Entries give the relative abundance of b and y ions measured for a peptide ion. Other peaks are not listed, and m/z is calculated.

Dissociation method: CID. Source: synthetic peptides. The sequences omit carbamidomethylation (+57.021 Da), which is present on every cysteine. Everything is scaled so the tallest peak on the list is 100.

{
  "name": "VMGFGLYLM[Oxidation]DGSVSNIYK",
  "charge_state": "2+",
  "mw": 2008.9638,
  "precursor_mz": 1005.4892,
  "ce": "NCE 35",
  "mzs": [1863.87, 1779.86, 1700.80, 1587.72, 1575.77, 1518.75, 1473.68, 1405.67, 1386.64, 1287.57, 1242.60, 1200.54, 1143.52, 1129.52, 1028.49, 982.48, 955.95, 890.43, 881.46, 867.46, 861.92, 810.44, 788.39, 768.37, 759.88, 723.40, 703.34, 624.34, 621.81, 605.31, 565.26, 537.30, 492.23, 435.21, 423.26, 310.18, 288.14],
  "intensities": [6, 1, 14, 5, 21, 9, 8, 85, 23, 10, 97, 9, 32, 74, 30, 100, 7, 75, 34, 47, 14, 23, 10, 25, 2, 22, 5, 61, 4, 20, 2, 12, 4, 4, 7, 11, 1],
  "ion": ["b17", "y16", "b16", "b15", "y14", "y13", "b14", "y12", "b13", "b12", "y11", "b11", "b10", "y10", "b9", "y9", "y17^2", "y16^2", "b8", "y8", "y15^2", "y7", "y14^2", "b7", "y13^2", "y6", "y12^2", "y5", "y11^2", "b6", "y10^2", "y4", "b5", "b4", "y3", "y2", "b3"]
}

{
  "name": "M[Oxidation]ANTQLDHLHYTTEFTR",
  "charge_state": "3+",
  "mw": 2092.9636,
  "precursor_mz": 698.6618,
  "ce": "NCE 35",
  "mzs": [1304.64, 1167.58, 1054.50, 1040.48, 973.97, 960.43, 938.45, 927.40, 917.44, 909.91, 881.43, 836.38, 830.91, 790.34, 771.85, 766.88, 754.37, 721.33, 710.34, 675.31, 653.33, 589.27, 584.29, 562.23, 552.28, 527.75, 520.75, 459.22, 434.17, 423.24, 333.12, 219.08],
  "intensities": [3, 3, 12, 5, 22, 3, 100, 3, 32, 3, 71, 4, 19, 4, 3, 36, 31, 5, 17, 4, 62, 16, 4, 3, 5, 16, 1, 1, 4, 8, 4, 5],
  "ion": ["y10", "y9", "y8", "b9", "y16^2", "b16^2", "y15^2", "b8", "y7", "b15^2", "y14^2", "b14^2", "y13^2", "b7", "b13^2", "y12^2", "y6", "b12^2", "y11^2", "b6", "y5", "b10^2", "y9^2", "b5", "y4", "y8^2", "b9^2", "y7^2", "b4", "y3", "b3", "b2"]
}

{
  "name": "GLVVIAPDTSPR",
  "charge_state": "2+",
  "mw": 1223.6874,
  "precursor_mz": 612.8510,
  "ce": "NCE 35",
  "mzs": [955.52, 953.53, 866.50, 856.45, 743.37, 672.33, 584.34, 575.28, 553.37, 527.80, 482.33, 478.26, 460.25, 369.25, 359.20, 272.17, 270.18],
  "intensities": [18, 4, 7, 57, 96, 100, 2, 1, 75, 11, 48, 9, 2, 27, 4, 4, 17],
  "ion": ["y9", "b10", "b9", "y8", "y7", "y6", "y11^2", "y5", "b6", "y10^2", "b5", "y9^2", "y4", "b4", "y3", "y2", "b3"]
}

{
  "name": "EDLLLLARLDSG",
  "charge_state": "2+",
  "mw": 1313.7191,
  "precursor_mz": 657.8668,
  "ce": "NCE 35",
  "mzs": [1185.68, 1152.66, 1070.66, 1037.64, 957.57, 924.55, 844.49, 768.45, 731.40, 697.41, 620.35, 618.32, 593.35, 584.33, 576.83, 547.28, 535.83, 519.32, 479.29, 471.24, 462.78, 391.18, 366.21, 358.16, 278.10, 245.08],
  "intensities": [2, 33, 5, 29, 16, 43, 67, 30, 100, 42, 92, 88, 28, 63, 54, 58, 7, 4, 1, 22, 6, 10, 3, 23, 7, 6],
  "ion": ["y11", "b10", "y10", "b9", "y9", "b8", "y8", "b7", "y7", "b6", "b11^2", "y6", "y11^2", "b5", "b10^2", "y5", "y10^2", "b9^2", "y9^2", "b4", "b8^2", "y4", "y7^2", "b3", "y3", "b2"]
}

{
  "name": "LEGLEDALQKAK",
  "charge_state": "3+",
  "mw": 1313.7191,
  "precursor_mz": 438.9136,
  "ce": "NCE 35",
  "mzs": [658.42, 657.31, 601.32, 536.80, 508.29, 474.30, 451.75, 387.23, 329.72, 243.13],
  "intensities": [1, 1, 23, 100, 2, 2, 2, 1, 4, 11],
  "ion": ["y6", "b6", "y11^2", "y10^2", "y9^2", "y4", "y8^2", "y7^2", "y6^2", "b2"]
}

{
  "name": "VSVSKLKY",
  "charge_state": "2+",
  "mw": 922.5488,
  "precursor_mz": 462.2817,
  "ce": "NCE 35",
  "mzs": [824.49, 742.48, 737.46, 638.39, 614.39, 551.36, 501.30, 423.26, 412.75, 373.21, 371.74, 369.23, 319.70, 310.18, 286.18, 187.11, 182.08],
  "intensities": [38, 77, 77, 78, 38, 14, 8, 12, 100, 6, 35, 57, 2, 26, 1, 31, 58],
  "ion": ["y7", "b7", "y6", "y5", "b6", "y4", "b5", "y3", "y7^2", "b4", "b7^2", "y6^2", "y5^2", "y2", "b3", "b2", "y1"]
}

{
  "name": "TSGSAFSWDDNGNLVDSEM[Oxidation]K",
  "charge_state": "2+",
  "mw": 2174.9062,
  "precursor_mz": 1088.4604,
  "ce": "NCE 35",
  "mzs": [1882.77, 1843.78, 1772.74, 1753.73, 1666.70, 1625.67, 1551.67, 1538.64, 1452.60, 1352.56, 1339.52, 1237.54, 1225.48, 1168.45, 1122.51, 1054.41, 1037.94, 1008.47, 994.42, 965.91, 951.45, 939.38, 922.39, 886.88, 837.40, 824.36, 813.34, 769.83, 724.32, 638.28, 625.25, 561.76, 551.25, 510.22, 423.19, 404.18],
  "intensities": [6, 4, 30, 4, 32, 100, 38, 61, 23, 99, 8, 46, 5, 10, 42, 25, 5, 53, 36, 6, 12, 22, 14, 16, 30, 10, 21, 6, 47, 4, 95, 22, 12, 41, 4, 3],
  "ion": ["b18", "y16", "y15", "b17", "b16", "y14", "b15", "y13", "b14", "y12", "b13", "y11", "b12", "b11", "y10", "b10", "y19^2", "y9", "y18^2", "y17^2", "y8", "b9", "y16^2", "y15^2", "y7", "b8", "y14^2", "y13^2", "y6", "b7", "y5", "y10^2", "b6", "y4", "y3", "b5"]
}

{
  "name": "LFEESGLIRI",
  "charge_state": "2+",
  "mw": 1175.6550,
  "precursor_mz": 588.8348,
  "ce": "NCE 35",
  "mzs": [1063.58, 1045.57, 916.51, 889.47, 787.47, 776.38, 663.30, 658.42, 606.28, 571.39, 532.29, 523.29, 519.24, 514.37, 458.76, 401.29, 394.24, 390.20, 329.72, 288.20, 286.20, 261.16],
  "intensities": [3, 8, 54, 6, 21, 7, 2, 23, 7, 75, 100, 99, 12, 9, 7, 33, 3, 7, 4, 15, 2, 28],
  "ion": ["y9", "b9", "y8", "b8", "y7", "b7", "b6", "y6", "b5", "y5", "y9^2", "b9^2", "b4", "y4", "y8^2", "y3", "y7^2", "b3", "y6^2", "y2", "y5^2", "b2"]
}

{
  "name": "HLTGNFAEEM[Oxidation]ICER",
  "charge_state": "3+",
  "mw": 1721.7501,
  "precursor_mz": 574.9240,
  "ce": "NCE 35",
  "mzs": [1259.57, 1146.49, 1053.43, 999.45, 982.40, 870.41, 853.35, 793.35, 774.83, 741.37, 736.81, 724.31, 710.31, 670.33, 630.29, 600.75, 527.22, 523.26, 500.23, 491.70, 464.19, 435.71, 427.18, 409.22, 371.19, 362.66, 352.20, 335.67, 304.16, 289.14, 251.15, 175.12],
  "intensities": [1, 10, 2, 9, 29, 26, 30, 2, 56, 43, 2, 35, 35, 44, 100, 5, 7, 15, 21, 24, 88, 25, 24, 1, 47, 14, 1, 15, 21, 5, 2, 10],
  "ion": ["b11", "b10", "y8", "b9", "y7", "b8", "y6", "y13^2", "b13^2", "b7", "y12^2", "y5", "b12^2", "b6", "b11^2", "y9^2", "y8^2", "b5", "b9^2", "y7^2", "y3", "b8^2", "y6^2", "b4", "b7^2", "y5^2", "b3", "b6^2", "y2", "y4^2", "b2", "y1"]
}

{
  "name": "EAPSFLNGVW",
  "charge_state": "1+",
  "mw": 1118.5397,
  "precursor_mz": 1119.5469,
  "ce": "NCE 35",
  "mzs": [919.47, 915.46, 816.39, 759.37, 735.38, 645.32, 588.31, 532.24, 475.23],
  "intensities": [57, 100, 5, 6, 3, 6, 3, 1, 1],
  "ion": ["y8", "b9", "b8", "b7", "y6", "b6", "y5", "b5", "y4"]
}

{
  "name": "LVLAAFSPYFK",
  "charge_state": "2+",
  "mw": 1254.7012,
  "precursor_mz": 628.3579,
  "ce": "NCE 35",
  "mzs": [1109.60, 1043.56, 962.53, 930.47, 859.43, 788.40, 702.42, 641.33, 615.39, 571.82, 554.30, 522.28, 468.32, 457.24, 397.28, 326.24, 294.18, 213.16],
  "intensities": [12, 71, 4, 55, 82, 100, 26, 59, 39, 1, 46, 55, 43, 2, 21, 17, 4, 19],
  "ion": ["b10", "y9", "b9", "y8", "y7", "y6", "b7", "y5", "b6", "y10^2", "y4", "y9^2", "b5", "y3", "b4", "b3", "y2", "b2"]
}

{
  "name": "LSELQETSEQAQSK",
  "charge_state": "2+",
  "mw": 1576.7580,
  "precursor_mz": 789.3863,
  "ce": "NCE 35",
  "mzs": [1464.68, 1431.66, 1377.65, 1344.63, 1248.61, 1216.57, 1145.53, 1135.52, 1017.47, 1007.46, 888.43, 878.42, 801.40, 777.37, 732.84, 700.35, 690.34, 689.33, 624.81, 571.31, 568.26, 561.30, 443.25, 433.24, 362.20, 330.17, 234.14],
  "intensities": [1, 11, 3, 31, 19, 24, 25, 65, 15, 100, 10, 88, 9, 65, 10, 27, 33, 11, 8, 24, 2, 34, 19, 33, 15, 15, 8],
  "ion": ["y13", "b13", "y12", "b12", "y11", "b11", "b10", "y10", "b9", "y9", "b8", "y8", "b7", "y7", "y13^2", "b6", "y6", "y12^2", "y11^2", "b5", "y10^2", "y5", "b4", "y4", "y3", "b3", "y2"]
}

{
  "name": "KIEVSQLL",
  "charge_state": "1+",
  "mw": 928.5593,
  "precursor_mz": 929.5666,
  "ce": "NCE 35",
  "mzs": [801.47, 798.47, 688.39, 685.39, 559.34, 557.33, 470.30, 371.23],
  "intensities": [3, 100, 3, 26, 2, 21, 10, 2],
  "ion": ["y7", "b7", "y6", "b6", "y5", "b5", "b4", "b3"]
}

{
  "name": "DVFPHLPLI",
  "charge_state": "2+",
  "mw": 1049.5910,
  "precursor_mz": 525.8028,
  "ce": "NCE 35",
  "mzs": [919.50, 836.50, 806.42, 709.37, 689.43, 596.28, 592.38, 468.29, 460.26, 459.22, 455.32, 418.76, 403.71, 362.17, 342.24, 245.19, 215.10],
  "intensities": [72, 100, 7, 22, 62, 3, 6, 3, 80, 14, 9, 78, 9, 21, 21, 5, 27],
  "ion": ["b8", "y7", "b7", "b6", "y6", "b5", "y5", "y8^2", "b8^2", "b4", "y4", "y7^2", "b7^2", "b3", "y3", "y2", "b2"]
}